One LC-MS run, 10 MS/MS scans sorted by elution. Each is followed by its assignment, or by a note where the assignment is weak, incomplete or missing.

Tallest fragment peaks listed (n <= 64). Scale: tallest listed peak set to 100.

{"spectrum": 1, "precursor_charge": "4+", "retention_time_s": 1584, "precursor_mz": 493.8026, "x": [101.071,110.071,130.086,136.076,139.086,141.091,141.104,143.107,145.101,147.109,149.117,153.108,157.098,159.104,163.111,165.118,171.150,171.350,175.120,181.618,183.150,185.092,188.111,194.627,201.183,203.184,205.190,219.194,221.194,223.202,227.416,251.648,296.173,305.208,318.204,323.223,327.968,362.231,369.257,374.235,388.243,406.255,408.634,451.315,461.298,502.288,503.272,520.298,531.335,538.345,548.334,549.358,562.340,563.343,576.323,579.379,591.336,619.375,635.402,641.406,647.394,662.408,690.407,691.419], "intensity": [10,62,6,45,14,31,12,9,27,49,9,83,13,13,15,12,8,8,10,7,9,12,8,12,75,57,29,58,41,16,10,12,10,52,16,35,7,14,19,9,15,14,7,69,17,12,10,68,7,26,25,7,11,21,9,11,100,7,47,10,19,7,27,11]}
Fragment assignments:
  451.315 y1
  538.345 y2
  635.402 y3
  318.204 y3 2+
  641.406 y6 2+
  406.255 b1
  520.298 b2
  591.336 b3
  690.407 b4
  502.288 b2-H2O
  503.272 b2-NH3
  563.343 a3
  662.408 a4
  647.394 VK(itraq8)D internal
  305.208 whole tag
Likeliest peptide: (itraq8)-TNAVVK(itraq8)DPSK(itraq8) with an M+1 precursor [very strong]
Monoisotopic mass: 1970.1929 Da

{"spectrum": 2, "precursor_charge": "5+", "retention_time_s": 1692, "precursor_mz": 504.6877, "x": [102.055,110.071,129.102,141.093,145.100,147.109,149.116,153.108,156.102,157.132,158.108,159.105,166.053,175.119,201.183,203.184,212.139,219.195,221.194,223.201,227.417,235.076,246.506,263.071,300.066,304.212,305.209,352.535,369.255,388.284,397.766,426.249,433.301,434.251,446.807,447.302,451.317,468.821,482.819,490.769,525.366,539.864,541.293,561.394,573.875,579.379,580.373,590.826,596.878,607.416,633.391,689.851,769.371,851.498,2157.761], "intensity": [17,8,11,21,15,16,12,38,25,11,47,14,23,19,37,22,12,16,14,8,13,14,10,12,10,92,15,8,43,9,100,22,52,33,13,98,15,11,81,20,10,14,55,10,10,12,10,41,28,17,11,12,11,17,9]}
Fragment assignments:
  175.119 y1
  607.416 y2
  304.212 y2 2+
  851.498 y4
  426.249 y4 2+
  490.769 y5 2+
  541.293 y6 2+
  590.826 y7 2+
  369.255 b1 2+
  397.766 b2 2+
  447.302 b3 2+
  482.819 b4 2+
  596.878 b6 2+
  235.076 N(deam)M(ox)-CO internal
  263.071 N(deam)M(ox) internal
  102.055 imm. E
Likeliest peptide: (itraq8)-K(itraq8)GVAIN(deam)M(ox)VTEEDK(itraq8)R [strong]
Monoisotopic mass: 2518.4193 Da

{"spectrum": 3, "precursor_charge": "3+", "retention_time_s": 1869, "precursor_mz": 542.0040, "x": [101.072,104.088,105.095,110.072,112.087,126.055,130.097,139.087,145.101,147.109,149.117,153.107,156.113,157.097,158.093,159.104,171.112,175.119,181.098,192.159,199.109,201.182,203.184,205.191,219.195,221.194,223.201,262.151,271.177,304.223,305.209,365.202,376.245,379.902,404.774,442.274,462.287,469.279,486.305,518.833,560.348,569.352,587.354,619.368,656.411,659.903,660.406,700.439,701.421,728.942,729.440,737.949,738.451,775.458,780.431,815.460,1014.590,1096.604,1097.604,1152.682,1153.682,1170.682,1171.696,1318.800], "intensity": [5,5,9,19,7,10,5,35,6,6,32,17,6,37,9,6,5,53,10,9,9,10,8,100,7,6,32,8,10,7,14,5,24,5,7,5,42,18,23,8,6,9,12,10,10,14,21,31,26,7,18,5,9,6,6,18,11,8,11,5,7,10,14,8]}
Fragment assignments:
  175.119 y1
  486.305 y4
  587.354 y5
  700.439 y6
  815.460 y7
  376.245 b1
  404.774 b2 2+
  462.287 b3 2+
  518.833 b4 2+
  569.352 b5 2+
  158.093 y1-NH3
  271.177 y2-NH3
  469.279 y4-NH3
  560.348 b5-H2O 2+
  1318.800 b7-NH3
  659.903 b7-NH3 2+
  112.087 imm. R-NH3
  305.209 whole tag
  660.406 b7-NH3 2+ 13C
Likeliest peptide: (itraq8)-AK(itraq8)DITPTLR with an M+1 precursor [very strong]
Monoisotopic mass: 1621.9977 Da

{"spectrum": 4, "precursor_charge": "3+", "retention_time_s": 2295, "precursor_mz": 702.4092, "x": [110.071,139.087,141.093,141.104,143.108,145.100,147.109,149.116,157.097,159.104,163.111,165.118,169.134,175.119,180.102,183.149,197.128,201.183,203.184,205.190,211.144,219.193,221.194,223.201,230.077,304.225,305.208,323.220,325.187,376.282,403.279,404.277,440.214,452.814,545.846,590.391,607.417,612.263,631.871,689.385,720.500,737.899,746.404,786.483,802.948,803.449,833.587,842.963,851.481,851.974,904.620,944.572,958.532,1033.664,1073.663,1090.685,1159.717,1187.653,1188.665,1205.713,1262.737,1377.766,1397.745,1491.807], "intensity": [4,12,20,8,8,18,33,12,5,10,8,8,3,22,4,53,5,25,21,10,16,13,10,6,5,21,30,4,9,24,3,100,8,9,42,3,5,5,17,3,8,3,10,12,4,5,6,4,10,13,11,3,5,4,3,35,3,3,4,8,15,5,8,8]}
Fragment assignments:
  175.119 y1
  607.417 y2
  720.500 y3
  833.587 y4
  904.620 y5
  452.814 y5 2+
  1033.664 y6
  1090.685 y7
  545.846 y7 2+
  1205.713 y8
  1262.737 y9
  631.871 y9 2+
  1377.766 y10
  689.385 y10 2+
  1491.807 y11
  746.404 y11 2+
  802.948 y12 2+
  851.481 y13 2+
  404.277 b1
  590.391 y2-NH3
  1073.663 y7-NH3
  737.899 y11-NH3 2+
  842.963 y13-NH3 2+
  376.282 a1
  183.149 PI-CO internal
  211.144 PI internal
  230.077 ND internal
  325.187 PIN internal
  440.214 PIND internal
  612.263 PINDGN(deam) internal
  803.449 y12 2+ 13C
Likeliest peptide: (itraq8)-VPINDGN(deam)GEAILK(itraq8)R [very strong]
Monoisotopic mass: 2104.2102 Da

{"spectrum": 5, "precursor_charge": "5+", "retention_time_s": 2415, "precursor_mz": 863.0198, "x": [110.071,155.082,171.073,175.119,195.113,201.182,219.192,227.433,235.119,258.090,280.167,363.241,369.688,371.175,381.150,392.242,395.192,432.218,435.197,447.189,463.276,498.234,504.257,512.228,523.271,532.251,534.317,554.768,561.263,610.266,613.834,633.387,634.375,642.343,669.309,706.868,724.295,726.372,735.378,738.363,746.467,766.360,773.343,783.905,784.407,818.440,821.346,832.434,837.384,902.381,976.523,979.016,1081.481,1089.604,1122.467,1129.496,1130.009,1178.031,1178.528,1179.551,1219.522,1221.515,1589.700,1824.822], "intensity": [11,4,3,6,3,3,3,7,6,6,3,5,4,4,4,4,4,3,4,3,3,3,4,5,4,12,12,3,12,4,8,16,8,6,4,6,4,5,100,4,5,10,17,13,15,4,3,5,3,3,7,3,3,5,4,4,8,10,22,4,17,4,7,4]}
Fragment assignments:
  175.119 y1
  432.218 y3
  561.263 y4
  773.343 y6
  902.381 y7
  1122.467 y9
  1219.522 y10
  610.266 y10 2+
  1589.700 y13
  1129.496 y19 2+
  1178.031 y20 2+
  392.242 b1
  463.276 b2
  534.317 b3
  633.387 b4
  746.467 b5
  976.523 b7
  1089.604 b8
  613.834 b9 2+
  642.343 b10 2+
  706.868 b11 2+
  735.378 b12 2+
  783.905 b13 2+
  832.434 b14 2+
  979.016 b17 2+
  726.372 b12-H2O 2+
  155.082 GP internal
  195.113 PP internal
  235.119 HP internal
  258.090 PC(cam) internal
  371.175 PC(cam)L internal
  381.150 HGEG internal
  395.192 PPAE internal
  435.197 PAEH internal
  447.189 PGYE internal
  532.251 PPAEH internal
  669.309 PAEHPH internal
  110.071 imm. H
  784.407 b13 2+ 13C
  1178.528 y20 2+ 13C
Likeliest peptide: (itraq8)-SAAVIN(deam)DLHGEGPPPPVPPAEHPHPC(cam)LPGYEPDEQER [strong]
Monoisotopic mass: 4310.0645 Da

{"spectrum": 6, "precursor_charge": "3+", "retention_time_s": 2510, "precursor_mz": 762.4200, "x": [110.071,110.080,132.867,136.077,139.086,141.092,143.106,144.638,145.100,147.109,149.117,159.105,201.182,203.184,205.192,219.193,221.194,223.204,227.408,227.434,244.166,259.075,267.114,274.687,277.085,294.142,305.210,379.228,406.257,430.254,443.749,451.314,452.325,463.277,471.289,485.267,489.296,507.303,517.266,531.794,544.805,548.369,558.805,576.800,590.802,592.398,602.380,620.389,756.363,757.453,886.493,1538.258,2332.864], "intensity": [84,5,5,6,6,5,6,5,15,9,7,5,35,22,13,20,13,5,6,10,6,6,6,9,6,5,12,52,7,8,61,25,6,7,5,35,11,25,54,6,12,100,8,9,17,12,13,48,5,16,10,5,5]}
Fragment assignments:
  451.314 y1
  548.369 y2
  274.687 y2 2+
  406.257 b1
  507.303 b2
  620.389 b3
  757.453 b4
  379.228 b4 2+
  886.493 b5
  443.749 b5 2+
  517.266 b6 2+
  590.802 b7 2+
  489.296 b2-H2O
  602.380 b3-H2O
  592.398 a3
  259.075 EM(ox)-H2O internal
  277.085 EM(ox) internal
  110.071 imm. H
  305.210 whole tag
Likeliest peptide: (itraq8)-TTIHEM(ox)FLNTLDPK(itraq8) with an M+1 precursor [very strong]
Monoisotopic mass: 2283.2394 Da

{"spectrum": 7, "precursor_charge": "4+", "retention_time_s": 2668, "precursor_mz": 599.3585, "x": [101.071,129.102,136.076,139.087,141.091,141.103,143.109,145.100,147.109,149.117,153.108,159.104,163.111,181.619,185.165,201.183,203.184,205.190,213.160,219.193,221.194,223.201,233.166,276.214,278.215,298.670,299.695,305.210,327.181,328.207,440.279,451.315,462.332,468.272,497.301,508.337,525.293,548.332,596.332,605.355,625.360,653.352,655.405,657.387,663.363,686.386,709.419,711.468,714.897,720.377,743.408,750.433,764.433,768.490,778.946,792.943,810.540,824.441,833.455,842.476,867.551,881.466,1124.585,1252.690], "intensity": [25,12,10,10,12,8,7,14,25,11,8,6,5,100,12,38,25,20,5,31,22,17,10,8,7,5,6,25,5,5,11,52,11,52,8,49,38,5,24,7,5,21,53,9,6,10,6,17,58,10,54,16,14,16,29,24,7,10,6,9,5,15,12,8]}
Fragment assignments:
  451.315 y1
  299.695 y2 2+
  711.468 y3
  810.540 y4
  468.272 b1
  596.332 b2
  709.419 b3
  881.466 b4
  657.387 b5 2+
  714.897 b6 2+
  743.408 b7 2+
  792.943 b8 2+
  842.476 b9 2+
  440.279 a1
  605.355 K(itraq8)DG internal
  720.377 D(cam)K(itraq8)D internal
  101.071 imm. Q
  136.076 imm. Y
  305.210 whole tag
Likeliest peptide: (itraq8)-YQLD(cam)K(itraq8)DGVVLFK(itraq8) [moderate]

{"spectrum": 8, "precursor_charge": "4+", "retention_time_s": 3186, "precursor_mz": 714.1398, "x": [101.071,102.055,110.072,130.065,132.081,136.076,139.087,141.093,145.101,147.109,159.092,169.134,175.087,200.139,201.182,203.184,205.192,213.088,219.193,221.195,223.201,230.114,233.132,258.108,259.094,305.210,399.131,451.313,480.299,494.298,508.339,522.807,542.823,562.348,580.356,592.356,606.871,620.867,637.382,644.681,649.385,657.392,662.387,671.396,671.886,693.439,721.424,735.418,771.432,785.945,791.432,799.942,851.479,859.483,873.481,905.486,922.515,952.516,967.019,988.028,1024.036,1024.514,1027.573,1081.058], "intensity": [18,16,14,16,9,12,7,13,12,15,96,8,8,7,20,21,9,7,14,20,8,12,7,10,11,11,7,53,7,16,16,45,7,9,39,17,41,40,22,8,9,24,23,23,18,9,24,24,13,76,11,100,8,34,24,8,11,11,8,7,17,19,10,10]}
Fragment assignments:
  451.313 y1
  580.356 y2
  693.439 y3
  922.515 y5
  905.486 y12 2+
  494.298 b5 2+
  522.807 b6 2+
  620.867 b8 2+
  671.396 b9 2+
  735.418 b10 2+
  799.942 b11 2+
  873.481 b12 2+
  1024.036 b14 2+
  1081.058 b15 2+
  562.348 y2-H2O
  1027.573 b6-NH3
  662.387 b9-H2O 2+
  791.432 b11-NH3 2+
  230.114 TQ internal
  258.108 QE internal
  101.071 imm. Q
  102.055 imm. E
  159.092 imm. W
  305.210 whole tag
Likeliest peptide: (itraq8)-VRE(cam)QLGPVTQEFWDNLEK(itraq8) [moderate]

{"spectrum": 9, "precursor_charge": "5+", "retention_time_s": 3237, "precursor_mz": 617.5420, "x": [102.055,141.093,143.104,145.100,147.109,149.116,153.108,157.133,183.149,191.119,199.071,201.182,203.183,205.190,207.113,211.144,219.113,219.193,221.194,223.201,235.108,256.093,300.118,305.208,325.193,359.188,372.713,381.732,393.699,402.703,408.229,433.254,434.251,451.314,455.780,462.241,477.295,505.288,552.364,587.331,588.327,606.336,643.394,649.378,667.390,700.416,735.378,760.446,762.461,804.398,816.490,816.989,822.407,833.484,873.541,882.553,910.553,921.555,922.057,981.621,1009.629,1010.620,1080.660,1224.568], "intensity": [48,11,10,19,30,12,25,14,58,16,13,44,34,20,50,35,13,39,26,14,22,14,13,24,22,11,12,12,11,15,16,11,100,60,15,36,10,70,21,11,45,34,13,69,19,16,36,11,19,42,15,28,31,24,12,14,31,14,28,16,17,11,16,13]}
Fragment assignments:
  451.314 y1
  552.364 y2
  649.378 y3
  325.193 y3 2+
  762.461 y4
  381.732 y4 2+
  816.490 y12 2+
  921.555 y14 2+
  434.251 b1
  505.288 b2
  606.336 b3
  735.378 b4
  822.407 b5
  588.327 b3-H2O
  804.398 b5-H2O
  1224.568 b9-H2O
  477.295 a2
  300.118 SDP internal
  433.254 LYR internal
  102.055 imm. E
  305.208 whole tag
  816.989 y12 2+ 13C
  922.057 y14 2+ 13C
Likeliest peptide: (itraq8)-EATESFASDPILYRPVAVALD(-h2o)TK(itraq8) [strong]
Monoisotopic mass: 3082.6800 Da

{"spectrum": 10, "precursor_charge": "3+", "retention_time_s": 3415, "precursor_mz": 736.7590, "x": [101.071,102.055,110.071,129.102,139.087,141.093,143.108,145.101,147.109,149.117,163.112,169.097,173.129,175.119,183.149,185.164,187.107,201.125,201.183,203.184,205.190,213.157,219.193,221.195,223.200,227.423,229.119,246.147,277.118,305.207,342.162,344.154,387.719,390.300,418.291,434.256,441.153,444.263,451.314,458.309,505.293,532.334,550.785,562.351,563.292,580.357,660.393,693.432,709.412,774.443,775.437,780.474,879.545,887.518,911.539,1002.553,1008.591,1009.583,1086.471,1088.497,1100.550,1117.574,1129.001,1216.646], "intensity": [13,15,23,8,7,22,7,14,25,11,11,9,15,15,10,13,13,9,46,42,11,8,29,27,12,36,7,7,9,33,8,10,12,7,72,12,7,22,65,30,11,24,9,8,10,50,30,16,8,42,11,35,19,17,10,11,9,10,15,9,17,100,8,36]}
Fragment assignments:
  451.314 y1
  580.357 y2
  693.432 y3
  780.474 y4
  879.545 y5
  418.291 b1
  532.334 b2
  660.393 b3
  774.443 b4
  887.518 b5
  1002.553 b6
  1117.574 b7
  1216.646 b8
  562.351 y2-H2O
  709.412 y10-NH3 2+
  1100.550 b7-NH3
  390.300 a1
  169.097 VS-H2O internal
  185.164 VL-CO internal
  187.107 VS internal
  213.157 VL internal
  229.119 LN(deam) internal
  101.071 imm. Q
  102.055 imm. E
Likeliest peptide: (itraq8)-LNQNLN(deam)DVLVSLEK(itraq8) [very strong]
Monoisotopic mass: 2207.2623 Da

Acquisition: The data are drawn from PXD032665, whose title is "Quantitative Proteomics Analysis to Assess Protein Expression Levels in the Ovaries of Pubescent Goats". This sample is of Capra hircus origin. The enzyme used for digestion was trypsin. Measured on Q Exactive HF.